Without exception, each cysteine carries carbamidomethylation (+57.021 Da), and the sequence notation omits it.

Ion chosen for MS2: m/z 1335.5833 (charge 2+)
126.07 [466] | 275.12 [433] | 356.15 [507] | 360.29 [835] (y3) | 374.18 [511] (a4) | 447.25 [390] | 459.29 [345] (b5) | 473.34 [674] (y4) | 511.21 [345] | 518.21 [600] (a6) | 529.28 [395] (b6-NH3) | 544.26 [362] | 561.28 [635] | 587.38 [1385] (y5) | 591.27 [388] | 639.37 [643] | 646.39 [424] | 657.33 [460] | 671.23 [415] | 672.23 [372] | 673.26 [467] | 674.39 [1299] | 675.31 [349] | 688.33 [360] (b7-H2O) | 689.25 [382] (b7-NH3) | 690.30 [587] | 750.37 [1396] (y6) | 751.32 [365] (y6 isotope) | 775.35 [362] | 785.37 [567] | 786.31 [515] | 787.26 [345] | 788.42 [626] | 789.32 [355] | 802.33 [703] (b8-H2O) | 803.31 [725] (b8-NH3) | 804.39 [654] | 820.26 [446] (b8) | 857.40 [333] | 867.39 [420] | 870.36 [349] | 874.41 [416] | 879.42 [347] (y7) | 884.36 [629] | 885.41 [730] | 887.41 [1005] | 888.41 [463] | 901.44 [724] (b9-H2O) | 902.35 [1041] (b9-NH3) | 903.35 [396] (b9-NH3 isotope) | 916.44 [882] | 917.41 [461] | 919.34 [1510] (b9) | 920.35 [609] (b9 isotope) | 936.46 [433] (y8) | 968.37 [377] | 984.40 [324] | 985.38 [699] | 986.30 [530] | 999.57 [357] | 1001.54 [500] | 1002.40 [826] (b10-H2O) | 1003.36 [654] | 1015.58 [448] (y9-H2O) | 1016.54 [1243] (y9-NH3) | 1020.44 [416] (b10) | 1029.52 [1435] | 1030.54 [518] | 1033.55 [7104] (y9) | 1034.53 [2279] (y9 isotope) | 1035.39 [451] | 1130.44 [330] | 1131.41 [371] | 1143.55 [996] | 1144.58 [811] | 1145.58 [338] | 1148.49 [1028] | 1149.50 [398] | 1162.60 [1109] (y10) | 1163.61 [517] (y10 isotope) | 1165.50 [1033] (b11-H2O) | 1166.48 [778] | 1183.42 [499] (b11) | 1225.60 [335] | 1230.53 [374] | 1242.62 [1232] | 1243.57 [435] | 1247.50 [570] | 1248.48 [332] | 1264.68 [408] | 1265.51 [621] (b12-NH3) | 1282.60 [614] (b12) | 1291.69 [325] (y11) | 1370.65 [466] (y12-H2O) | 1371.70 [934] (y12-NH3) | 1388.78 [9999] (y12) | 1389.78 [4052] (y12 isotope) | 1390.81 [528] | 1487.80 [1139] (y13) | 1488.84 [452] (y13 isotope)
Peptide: DNGDGSCNVTYVPEEPGEYNINVK
Chance of being right: 99%
Modified residues: only the fixed ones; Precursor error: -1.2 ppm; Matched intensity: 60%; Cleavages seen: 15 of 23; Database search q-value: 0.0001; Source protein: Calponin-homology (CH) domain-containing protein (A0A913WYH0); Order not shown by the fragments: D1-G5, S6-N8, N22-K24

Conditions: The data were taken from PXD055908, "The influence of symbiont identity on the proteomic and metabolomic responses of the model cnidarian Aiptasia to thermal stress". Taxonomy: Exaiptasia diaphana. Conditions of this sample: material: host tissue fraction (symbionts removed). Cleavage enzyme: trypsin. Instrument = Orbitrap Fusion Lumos; fragmentation = HCD. Fragment masses are of low resolution, good to about 0.5 m/z.